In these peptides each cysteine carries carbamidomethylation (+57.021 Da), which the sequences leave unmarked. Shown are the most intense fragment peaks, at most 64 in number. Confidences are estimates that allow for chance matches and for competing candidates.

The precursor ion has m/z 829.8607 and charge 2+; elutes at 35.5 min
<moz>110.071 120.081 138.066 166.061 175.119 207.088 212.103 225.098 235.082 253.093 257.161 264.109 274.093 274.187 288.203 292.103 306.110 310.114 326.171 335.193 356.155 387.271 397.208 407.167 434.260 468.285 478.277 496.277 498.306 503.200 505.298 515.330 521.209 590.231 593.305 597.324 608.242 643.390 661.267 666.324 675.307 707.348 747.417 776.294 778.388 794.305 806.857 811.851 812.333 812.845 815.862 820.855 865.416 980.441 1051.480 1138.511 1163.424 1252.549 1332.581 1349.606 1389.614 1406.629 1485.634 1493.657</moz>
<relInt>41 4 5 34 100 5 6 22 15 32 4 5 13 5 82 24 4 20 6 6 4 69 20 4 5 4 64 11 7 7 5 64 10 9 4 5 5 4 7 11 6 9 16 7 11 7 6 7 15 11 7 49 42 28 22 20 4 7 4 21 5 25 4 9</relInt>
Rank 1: [Formyl]-HSGPNSADSANDGFVR [very likely, 90%]
Modifications: formylation on the N-terminus | Error: -0.7 ppm | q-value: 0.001 | Neutral mass: 1657.707 Da
Annotation: H immonium = 110.07, F immonium = 120.08, a1 = 138.07, b1 = 166.06, y1 = 175.12, int(PN) = 212.10, a2 = 225.10, b2-H2O = 235.08, b2 = 253.09, y2-NH3 = 257.16, y2 = 274.19, b3-H2O = 292.10, b3 = 310.11, int(SGPN) = 356.16, b4 = 407.17, y4 = 478.28, b5-H2O = 503.20, b5 = 521.21, b6-H2O = 590.23, y5 = 593.31, b6 = 608.24, b7-H2O = 661.27, y13(2+) = 675.31, y6 = 707.35, b8-H2O = 776.29, y7 = 778.39, b8 = 794.31, prec-H2O(2+) = 820.86, y8 = 865.42, y9 = 980.44, y10 = 1051.48, y11 = 1138.51, b12-H2O = 1163.42, y12 = 1252.55, y13-NH3 = 1332.58, y13 = 1349.61, y14-NH3 = 1389.61, y14 = 1406.63, y15 = 1493.66

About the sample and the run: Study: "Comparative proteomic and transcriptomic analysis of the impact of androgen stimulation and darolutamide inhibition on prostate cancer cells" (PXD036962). The sample was taken from Homo sapiens. Digested with trypsin. The peptide ions were fragmented by HCD; the mass spectrometer was Q Exactive Plus.